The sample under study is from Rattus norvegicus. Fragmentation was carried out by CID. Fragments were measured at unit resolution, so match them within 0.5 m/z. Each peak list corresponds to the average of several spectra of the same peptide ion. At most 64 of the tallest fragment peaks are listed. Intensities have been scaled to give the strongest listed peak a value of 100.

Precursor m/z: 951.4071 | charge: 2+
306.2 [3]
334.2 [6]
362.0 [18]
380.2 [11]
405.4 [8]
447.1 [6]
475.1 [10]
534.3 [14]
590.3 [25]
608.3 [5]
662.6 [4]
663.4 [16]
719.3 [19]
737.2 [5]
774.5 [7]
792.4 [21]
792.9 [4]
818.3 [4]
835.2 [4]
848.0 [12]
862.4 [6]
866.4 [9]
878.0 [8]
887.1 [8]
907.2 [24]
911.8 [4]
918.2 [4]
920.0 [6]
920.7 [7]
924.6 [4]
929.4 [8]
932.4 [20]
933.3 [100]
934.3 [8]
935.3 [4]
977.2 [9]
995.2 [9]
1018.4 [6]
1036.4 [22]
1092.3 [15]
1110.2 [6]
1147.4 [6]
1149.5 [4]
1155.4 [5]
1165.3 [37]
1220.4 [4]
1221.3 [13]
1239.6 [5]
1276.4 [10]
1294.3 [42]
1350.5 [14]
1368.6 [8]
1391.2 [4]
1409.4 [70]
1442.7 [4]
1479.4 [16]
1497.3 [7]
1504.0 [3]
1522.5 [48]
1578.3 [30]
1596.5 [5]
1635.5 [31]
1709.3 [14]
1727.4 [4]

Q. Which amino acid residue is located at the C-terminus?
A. R, that is, arginine.

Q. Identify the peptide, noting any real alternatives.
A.
- EHLLDEEEDEEEVMR (confidence 99%)

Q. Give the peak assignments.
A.
306.2,y2
534.3,y4
663.4,y5
792.4,y6
907.2,y7
1036.4,y8
1165.3,y9
1294.3,y10
1409.4,y11
1522.5,y12
1635.5,y13
818.3,y13²⁺
887.1,y14²⁺
380.2,b3
608.3,b5
737.2,b6
866.4,b7
995.2,b8
1110.2,b9
1239.6,b10
1368.6,b11
1497.3,b12
1596.5,b13
1727.4,b14
1018.4,y8-H2O
1147.4,y9-H2O
1276.4,y10-H2O
362.0,b3-H2O
475.1,b4-H2O
590.3,b5-H2O
719.3,b6-H2O
977.2,b8-H2O
1092.3,b9-H2O
1221.3,b10-H2O
1350.5,b11-H2O
1479.4,b12-H2O

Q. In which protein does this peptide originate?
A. WD repeat-containing protein 7 (Wdr7, Q9ERH3), residues 756 to 770.

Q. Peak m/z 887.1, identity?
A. Peak at m/z 887.1, assigned y14²⁺: the last 14 residues (HLLDEEEDEEEVMR), charge 2+.